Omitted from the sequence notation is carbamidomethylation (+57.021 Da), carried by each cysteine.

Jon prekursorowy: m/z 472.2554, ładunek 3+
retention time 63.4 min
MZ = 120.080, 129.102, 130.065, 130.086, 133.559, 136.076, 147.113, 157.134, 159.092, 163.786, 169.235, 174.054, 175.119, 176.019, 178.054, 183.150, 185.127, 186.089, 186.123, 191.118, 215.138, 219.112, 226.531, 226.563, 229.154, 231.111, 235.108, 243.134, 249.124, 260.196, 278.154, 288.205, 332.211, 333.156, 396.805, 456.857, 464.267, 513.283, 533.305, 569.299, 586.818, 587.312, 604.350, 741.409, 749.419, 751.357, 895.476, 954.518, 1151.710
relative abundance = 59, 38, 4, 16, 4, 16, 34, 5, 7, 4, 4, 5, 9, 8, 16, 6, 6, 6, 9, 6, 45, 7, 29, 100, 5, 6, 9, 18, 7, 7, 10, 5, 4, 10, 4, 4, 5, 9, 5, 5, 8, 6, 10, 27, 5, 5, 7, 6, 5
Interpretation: LEFANVHAALAMK [near certain]
Formula: C64H103N17O17S
Monoisotopic mass: 1413.7439 Da
Error: +0.4 ppm
Backbone bonds with an ion: 8 of 12
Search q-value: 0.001
Neutral mass: 1413.744 Da
Peptide ends: one end was not made by the enzyme
Peaks accounted for:
120.080,immonium F
129.102,y1-H2O
130.086,y1-NH3
147.113,y1
157.134,int. AL-CO
185.127,int. AL
186.089,int. AN
191.118,int. FA-CO
215.138,a2
219.112,int. FA
243.134,b2
278.154,y2
333.156,int. FAN
513.283,y10^2
533.305,y5
586.818,y11^2
604.350,y6
741.409,y7
954.518,y9

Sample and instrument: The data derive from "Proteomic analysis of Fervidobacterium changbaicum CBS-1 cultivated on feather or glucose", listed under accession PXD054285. Species: Fervidobacterium changbaicum. The sample: strain: CBS-1; genome: CP026721. enzyme=trypsin. What were the spectra measured on? Orbitrap Exploris 480.